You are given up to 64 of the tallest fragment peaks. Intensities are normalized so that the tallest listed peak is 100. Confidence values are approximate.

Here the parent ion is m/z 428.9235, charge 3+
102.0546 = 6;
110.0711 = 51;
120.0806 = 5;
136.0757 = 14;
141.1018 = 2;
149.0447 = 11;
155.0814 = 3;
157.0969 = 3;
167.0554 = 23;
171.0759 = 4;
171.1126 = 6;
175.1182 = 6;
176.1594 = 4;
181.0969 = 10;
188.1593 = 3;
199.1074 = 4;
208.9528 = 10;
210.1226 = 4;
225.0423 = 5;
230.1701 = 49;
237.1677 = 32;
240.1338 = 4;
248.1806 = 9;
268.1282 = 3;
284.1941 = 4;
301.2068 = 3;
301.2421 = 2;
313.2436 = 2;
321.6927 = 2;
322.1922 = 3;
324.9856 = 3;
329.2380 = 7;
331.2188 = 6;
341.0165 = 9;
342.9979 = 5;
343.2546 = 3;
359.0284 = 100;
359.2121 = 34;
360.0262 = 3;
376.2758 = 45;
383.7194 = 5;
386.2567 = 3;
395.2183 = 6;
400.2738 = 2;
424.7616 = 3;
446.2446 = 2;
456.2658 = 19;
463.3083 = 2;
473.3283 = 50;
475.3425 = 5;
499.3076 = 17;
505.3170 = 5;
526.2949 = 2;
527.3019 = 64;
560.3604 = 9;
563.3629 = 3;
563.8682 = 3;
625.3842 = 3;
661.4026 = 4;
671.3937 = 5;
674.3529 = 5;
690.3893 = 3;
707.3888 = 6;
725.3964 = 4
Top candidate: (+229.16)-EPAPTSPK(+229.16)
How sure: firm
Modified residues: a TMT 6/10/11-plex tag on the N-terminus and a TMT 6/10/11-plex tag on K8
Molecular formula: C52[13C]8H99N11[15N]2O17
Monoisotopic mass: 1283.7491 Da
Share of listed intensity explained: 47%
Cleavages seen: 7 of 7
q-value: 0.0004
Organism: Bos taurus
Order not shown by the fragments: none
Peak assignments: 376.2758 -> y1 | 473.3283 -> y2 | 237.1677 -> y2^2 | 560.3604 -> y3 | 661.4026 -> y4 | 359.2121 -> b1 | 456.2658 -> b2 | 527.3019 -> b3 | 725.3964 -> b5 | 707.3888 -> b5-H2O | 331.2188 -> a1 | 499.3076 -> a3 | 102.0546 -> immonium E | 230.1701 -> cleaved tag

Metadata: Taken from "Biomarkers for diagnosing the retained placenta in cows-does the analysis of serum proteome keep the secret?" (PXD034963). Biological source: Bos taurus. Recorded for this sample: material: serum; time: 12-24 h after calving; mixed groups: retained placenta and physiologic puerperium samples plus pooled internal standard. enzyme=trypsin. The spectra were recorded on Q Exactive.